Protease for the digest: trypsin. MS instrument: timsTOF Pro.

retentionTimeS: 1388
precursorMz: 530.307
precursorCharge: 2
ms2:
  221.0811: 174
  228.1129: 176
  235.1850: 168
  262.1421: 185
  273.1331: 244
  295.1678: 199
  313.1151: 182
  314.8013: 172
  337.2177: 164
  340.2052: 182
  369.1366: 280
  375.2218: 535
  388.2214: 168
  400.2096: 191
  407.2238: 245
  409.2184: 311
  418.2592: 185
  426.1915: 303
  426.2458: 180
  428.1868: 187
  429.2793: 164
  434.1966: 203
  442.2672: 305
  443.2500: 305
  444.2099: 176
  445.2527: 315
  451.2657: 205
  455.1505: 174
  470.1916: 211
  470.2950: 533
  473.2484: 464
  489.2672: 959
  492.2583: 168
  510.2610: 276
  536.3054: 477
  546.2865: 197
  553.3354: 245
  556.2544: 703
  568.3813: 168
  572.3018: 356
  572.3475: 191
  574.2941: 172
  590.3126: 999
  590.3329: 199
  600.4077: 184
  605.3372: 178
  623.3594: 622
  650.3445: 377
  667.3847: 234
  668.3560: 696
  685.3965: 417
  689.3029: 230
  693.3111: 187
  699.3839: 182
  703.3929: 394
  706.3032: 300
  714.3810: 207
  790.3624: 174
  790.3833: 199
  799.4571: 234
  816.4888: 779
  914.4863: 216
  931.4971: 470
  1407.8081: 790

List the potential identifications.
KDIITNLDK
ID confidence: 99%
Other possibilities: -

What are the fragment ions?
- 262.1421: y2
- 375.2218: y3
- 442.2672: internal IITN
- 443.2500: internal DIIT
- 444.2099: internal TNLD
- 470.2950: b4
- 489.2672: y4
- 553.3354: b5-H2O
- 572.3018: y5-H2O
- 590.3126: y5
- 667.3847: b6-H2O
- 668.3560: b6-NH3
- 685.3965: b6
- 703.3929: y6
- 799.4571: y7-NH3
- 816.4888: y7
- 914.4863: y8-NH3
- 931.4971: y8

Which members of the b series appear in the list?
b4 and b6.

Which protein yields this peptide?
Major histocompatibility complex class I-related gene protein-like (LOC116046343, A0A8C9XC31, Sander lucioperca), residues 611 to 619.

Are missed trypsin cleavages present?
1 missed: after K1.